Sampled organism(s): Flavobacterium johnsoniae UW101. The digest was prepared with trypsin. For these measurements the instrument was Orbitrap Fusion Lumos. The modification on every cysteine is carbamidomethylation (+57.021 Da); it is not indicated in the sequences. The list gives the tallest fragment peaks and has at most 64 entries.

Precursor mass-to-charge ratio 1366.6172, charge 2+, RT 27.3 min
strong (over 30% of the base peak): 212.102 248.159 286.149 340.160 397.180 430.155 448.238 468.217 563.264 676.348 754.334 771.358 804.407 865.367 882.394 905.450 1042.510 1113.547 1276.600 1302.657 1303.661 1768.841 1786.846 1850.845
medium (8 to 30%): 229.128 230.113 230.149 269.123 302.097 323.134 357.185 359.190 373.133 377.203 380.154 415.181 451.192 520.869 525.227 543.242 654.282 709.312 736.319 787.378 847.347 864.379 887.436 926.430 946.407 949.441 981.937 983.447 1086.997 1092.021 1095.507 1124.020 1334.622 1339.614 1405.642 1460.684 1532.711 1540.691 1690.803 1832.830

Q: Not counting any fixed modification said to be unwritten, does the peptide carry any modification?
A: Yes - oxidation on M15.

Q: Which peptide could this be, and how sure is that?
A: IDGEAGPNQPGTATM(ox)YAHTQIDAETK
Certainty: confident

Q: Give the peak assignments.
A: internal-PN (212.102), internal-TQ (230.113), y2-H2O (230.149), y2 (248.159), internal-GPN (269.123), internal-DGE (302.097), internal-PNQ (340.160), y3-H2O (359.190), internal-DGEA (373.133), y3 (377.203), internal-GPNQ (397.180), b4 (415.181), y4 (448.238), b6-H2O (525.227), b6 (543.242), y5 (563.264), y6 (676.348), b8-H2O (736.319), b8 (754.334), y7-NH3 (787.378), y7 (804.407), b9-H2O (864.379), b9-NH3 (865.367), b9 (882.394), y8-H2O (887.436), y8 (905.450), y9 (1042.510), y20-NH3++ (1086.997), y21-CH4SO++ (1092.021), y20++ (1095.507), y10 (1113.547), y21++ (1124.020), y11 (1276.600), p-CH4SO++ (1334.622), y12-H2O (1405.642), y17-CH4SO (1786.846), y17-H2O (1832.830), y17 (1850.845)

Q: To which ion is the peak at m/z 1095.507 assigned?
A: Peak at m/z 1095.507, assigned y20++: the last 20 residues (PNQPGTATMYAHTQIDAETK), charge 2+.